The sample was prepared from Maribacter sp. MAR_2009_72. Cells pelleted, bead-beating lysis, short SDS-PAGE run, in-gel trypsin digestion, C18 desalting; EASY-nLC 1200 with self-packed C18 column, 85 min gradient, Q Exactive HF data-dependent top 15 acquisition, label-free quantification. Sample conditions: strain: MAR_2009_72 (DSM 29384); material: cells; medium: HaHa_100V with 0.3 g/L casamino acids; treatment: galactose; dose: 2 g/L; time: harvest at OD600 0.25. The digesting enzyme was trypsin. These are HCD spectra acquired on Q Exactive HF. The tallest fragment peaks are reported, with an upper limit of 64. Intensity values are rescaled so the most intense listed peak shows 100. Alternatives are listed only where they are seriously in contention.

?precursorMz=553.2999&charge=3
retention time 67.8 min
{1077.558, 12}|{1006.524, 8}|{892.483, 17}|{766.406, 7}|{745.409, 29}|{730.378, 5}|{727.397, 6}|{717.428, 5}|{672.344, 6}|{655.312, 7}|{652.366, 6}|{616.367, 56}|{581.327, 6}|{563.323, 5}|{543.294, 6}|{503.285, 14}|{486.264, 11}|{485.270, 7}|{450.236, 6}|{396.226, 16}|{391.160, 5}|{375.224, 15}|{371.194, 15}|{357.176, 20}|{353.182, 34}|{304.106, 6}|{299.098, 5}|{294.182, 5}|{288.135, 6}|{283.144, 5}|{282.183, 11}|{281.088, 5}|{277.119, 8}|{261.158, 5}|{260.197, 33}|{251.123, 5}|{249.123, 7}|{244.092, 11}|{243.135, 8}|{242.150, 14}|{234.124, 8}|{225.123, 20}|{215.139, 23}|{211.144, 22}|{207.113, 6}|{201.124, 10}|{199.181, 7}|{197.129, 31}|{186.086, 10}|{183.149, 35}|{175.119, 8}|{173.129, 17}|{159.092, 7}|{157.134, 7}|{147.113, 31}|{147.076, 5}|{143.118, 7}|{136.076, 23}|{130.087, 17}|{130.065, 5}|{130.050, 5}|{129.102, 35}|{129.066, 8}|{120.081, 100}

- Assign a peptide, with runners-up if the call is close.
  ELQPLANFELQDIK (99%)

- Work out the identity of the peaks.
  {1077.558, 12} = y9|{1006.524, 8} = y8|{892.483, 17} = y7|{766.406, 7} = b7|{745.409, 29} = y6|{730.378, 5} = unknown|{727.397, 6} = y6-H2O|{717.428, 5} = unknown|{672.344, 6} = unknown|{655.312, 7} = unknown|{652.366, 6} = b6|{616.367, 56} = y5|{581.327, 6} = b5|{563.323, 5} = b5-H2O|{543.294, 6} = internal-PLANF|{503.285, 14} = y4|{486.264, 11} = unknown|{485.270, 7} = y4-H2O|{450.236, 6} = b4-H2O|{396.226, 16} = internal-PLAN|{391.160, 5} = internal-NFE|{375.224, 15} = y3|{371.194, 15} = b3|{357.176, 20} = internal-LQD|{353.182, 34} = b3-H2O|{304.106, 6} = unknown|{299.098, 5} = unknown|{294.182, 5} = unknown|{288.135, 6} = unknown|{283.144, 5} = unknown|{282.183, 11} = internal-PLA|{281.088, 5} = unknown|{277.119, 8} = internal-FE|{261.158, 5} = unknown|{260.197, 33} = y2|{251.123, 5} = unknown|{249.123, 7} = internal-FE-CO|{244.092, 11} = internal-QD|{243.135, 8} = b2|{242.150, 14} = internal-LQ|{234.124, 8} = unknown|{225.123, 20} = b2-H2O|{215.139, 23} = a2|{211.144, 22} = internal-PL|{207.113, 6} = unknown|{201.124, 10} = unknown|{199.181, 7} = unknown|{197.129, 31} = unknown|{186.086, 10} = internal-AN|{183.149, 35} = internal-PL-CO|{175.119, 8} = unknown|{173.129, 17} = unknown|{159.092, 7} = unknown|{157.134, 7} = unknown|{147.113, 31} = y1|{147.076, 5} = unknown|{143.118, 7} = unknown|{136.076, 23} = unknown|{130.087, 17} = y1-NH3|{130.065, 5} = unknown|{130.050, 5} = unknown|{129.102, 35} = y1-H2O|{129.066, 8} = unknown|{120.081, 100} = F immonium

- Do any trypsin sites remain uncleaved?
  None present.

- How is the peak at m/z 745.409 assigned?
  That's y6 at m/z 745.409, in other words the last 6 residues (ELQDIK), charge 1+.

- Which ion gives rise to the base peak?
  The peak at m/z 120.081 comes from F immonium, that is, the immonium ion of phenylalanine.